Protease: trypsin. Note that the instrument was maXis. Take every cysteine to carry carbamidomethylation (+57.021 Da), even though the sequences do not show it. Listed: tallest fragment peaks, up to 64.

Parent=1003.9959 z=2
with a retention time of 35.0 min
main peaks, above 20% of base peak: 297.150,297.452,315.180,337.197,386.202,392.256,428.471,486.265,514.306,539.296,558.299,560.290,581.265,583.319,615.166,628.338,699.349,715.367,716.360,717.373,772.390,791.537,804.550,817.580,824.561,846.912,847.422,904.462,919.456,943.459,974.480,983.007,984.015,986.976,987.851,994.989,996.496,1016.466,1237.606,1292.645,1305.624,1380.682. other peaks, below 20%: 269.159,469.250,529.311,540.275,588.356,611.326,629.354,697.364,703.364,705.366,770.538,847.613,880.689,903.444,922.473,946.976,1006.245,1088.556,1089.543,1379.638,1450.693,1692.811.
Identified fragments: {"703.364": "y6", "903.444": "y8 +AE", "974.480": "y9 +A", "1379.638": "y13", "1450.693": "y14 +A", "1692.811": "y16 +K[+43.0058]A", "846.912": "y16^2", "946.976": "y18^2 +TV", "486.265": "b5", "628.338": "b7 +AA", "715.367": "b8 +S", "772.390": "b9 +G", "919.456": "b10 +F", "297.150": "b4-H2O", "539.296": "b6-H2O", "540.275": "b6-NH3", "697.364": "b8-H2O", "1016.466": "b11-NH3", "994.989": "prec-H2O^2"}
Proposed sequence: GGTVK[+43.0058]AASGFNAAEDAQTLR
Reliability: 55%
Other candidates: none in contention
Neutral mass: 2005.977 Da